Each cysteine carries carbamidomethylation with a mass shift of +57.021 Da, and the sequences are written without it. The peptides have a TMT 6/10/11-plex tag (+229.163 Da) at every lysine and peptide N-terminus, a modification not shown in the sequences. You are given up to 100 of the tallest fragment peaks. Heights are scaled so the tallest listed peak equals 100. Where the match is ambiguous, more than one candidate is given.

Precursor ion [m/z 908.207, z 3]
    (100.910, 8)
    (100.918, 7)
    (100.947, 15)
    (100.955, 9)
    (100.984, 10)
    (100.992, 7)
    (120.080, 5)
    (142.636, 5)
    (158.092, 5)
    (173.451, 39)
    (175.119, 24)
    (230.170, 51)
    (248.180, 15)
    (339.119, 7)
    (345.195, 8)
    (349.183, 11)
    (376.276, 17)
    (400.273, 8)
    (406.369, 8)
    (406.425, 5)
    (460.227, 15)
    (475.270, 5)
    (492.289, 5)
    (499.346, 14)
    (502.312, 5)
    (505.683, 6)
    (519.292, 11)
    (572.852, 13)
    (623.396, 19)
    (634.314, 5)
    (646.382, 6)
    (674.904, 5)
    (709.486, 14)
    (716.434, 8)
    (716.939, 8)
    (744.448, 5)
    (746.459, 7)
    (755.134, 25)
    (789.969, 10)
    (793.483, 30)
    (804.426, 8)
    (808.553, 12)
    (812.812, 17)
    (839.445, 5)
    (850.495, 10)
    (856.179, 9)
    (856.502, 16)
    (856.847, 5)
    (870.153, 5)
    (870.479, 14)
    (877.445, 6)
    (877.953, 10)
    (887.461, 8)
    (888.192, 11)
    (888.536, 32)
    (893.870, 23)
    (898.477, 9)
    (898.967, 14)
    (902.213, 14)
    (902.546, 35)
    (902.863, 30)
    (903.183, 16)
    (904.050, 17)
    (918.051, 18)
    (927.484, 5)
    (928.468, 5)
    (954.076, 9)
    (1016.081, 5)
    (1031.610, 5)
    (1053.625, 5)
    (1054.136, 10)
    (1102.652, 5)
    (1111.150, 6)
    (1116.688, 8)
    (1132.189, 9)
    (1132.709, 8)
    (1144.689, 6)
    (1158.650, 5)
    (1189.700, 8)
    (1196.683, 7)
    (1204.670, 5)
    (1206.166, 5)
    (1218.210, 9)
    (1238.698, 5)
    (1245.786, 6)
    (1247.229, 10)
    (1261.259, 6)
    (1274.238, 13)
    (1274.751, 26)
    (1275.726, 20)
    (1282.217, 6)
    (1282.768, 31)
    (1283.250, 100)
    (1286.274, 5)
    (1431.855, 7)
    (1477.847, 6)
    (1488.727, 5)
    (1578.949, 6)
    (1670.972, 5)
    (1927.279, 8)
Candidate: DDKTLLFGEKPVTVFGIR
Chance of being right: 99%
Modified residues: only the fixed ones
Formula: C118[13C]12H211N26[15N]3O33
Theoretical neutral mass: 2721.6038 Da
Matched intensity: 35%
Residues the ladder does not order: K3-L5, P11-V14
Labelled peaks: 230.170 intact tag | 902.546 p-NH3+++ | 888.536 y8+ | 793.483 y17+++ | 1274.751 b17++ | 755.134 y16+++ | 175.119 y1+ | 623.396 y9++ | 918.051 b10++ | 460.227 b2+ | 902.213 p-H2O+++ | 572.852 b6++ | 789.969 y12++ | 1132.189 y16++ | 1218.210 b16++ | 1189.700 b15++ | 716.939 y11++ iso1 | 345.195 b1+ | 716.434 y11++ | 1431.855 y11+ | 1245.786 y9+ | 646.382 b7++ | 1578.949 y12+ | 1144.689 b6+ | 1477.847 b9+ | 492.289 y4+ | 674.904 b8++ | 1031.610 b5+ | 120.080 imm F | 475.270 y4-NH3+ | 158.092 y1-NH3+

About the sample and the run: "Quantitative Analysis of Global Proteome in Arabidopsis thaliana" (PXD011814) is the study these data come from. Sample species: Arabidopsis thaliana. Sample details: material: seedling. Cleavage enzyme: trypsin. Tandem mass spectra were obtained on Q Exactive by means of HCD fragmentation.